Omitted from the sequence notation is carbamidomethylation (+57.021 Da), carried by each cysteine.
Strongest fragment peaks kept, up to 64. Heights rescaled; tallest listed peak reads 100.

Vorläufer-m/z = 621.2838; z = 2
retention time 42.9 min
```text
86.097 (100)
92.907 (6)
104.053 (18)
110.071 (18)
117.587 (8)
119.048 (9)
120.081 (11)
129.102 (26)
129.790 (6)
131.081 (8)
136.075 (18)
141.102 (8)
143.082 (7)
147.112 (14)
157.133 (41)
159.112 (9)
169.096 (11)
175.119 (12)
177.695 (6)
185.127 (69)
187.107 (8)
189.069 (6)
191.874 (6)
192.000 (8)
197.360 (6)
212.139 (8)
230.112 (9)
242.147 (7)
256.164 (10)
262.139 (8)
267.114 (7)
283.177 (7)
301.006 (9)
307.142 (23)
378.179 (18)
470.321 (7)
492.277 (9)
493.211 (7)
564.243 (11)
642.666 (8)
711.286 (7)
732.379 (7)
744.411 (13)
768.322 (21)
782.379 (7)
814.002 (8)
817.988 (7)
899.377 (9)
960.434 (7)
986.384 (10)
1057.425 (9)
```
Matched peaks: 147.112 is y1, 307.142 is y2, 378.179 is y3, 493.211 is y4, 564.243 is y5, 768.322 is y7, 899.377 is y8, 1057.425 is y10, 185.127 is b2, 256.164 is b3, 129.102 is y1-H2O, 157.133 is a2, 143.082 is int AA, 189.069 is int MG, 230.112 is int AAS, 86.097 is imm L/I, 104.053 is imm M, 120.081 is imm F
Candidate peptides:
- IAASMGFADACK 0.99
Modifications: only the fixed ones
Elemental formula: C52H84N14O17S2
Share of listed intensity explained: 59%
Backbone bonds with an ion: 9 of 11
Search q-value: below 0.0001
Protein match: Elongation factor G (fusA, A0A0K2G9I2)
Residues: 583-594
Protein's organism: Nitrospira moscoviensis
Measured neutral mass: 1240.553 Da
Order taken from the database: I1-A2, G6-F7

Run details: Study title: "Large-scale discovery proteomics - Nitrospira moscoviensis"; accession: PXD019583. Taxon: Nitrospira moscoviensis. Recorded for this sample: run type: fraction series; strain: M-1; genome: NZ_CP011801.1; material: cells; medium: NOB mineral salts medium with nitrite; setting: membrane bioreactor, steady state; extract: soluble protein fraction, high pH reversed-phase fractionated; fraction: high pH fraction 8. For digestion, trypsin was used. The measurements were made on Q Exactive.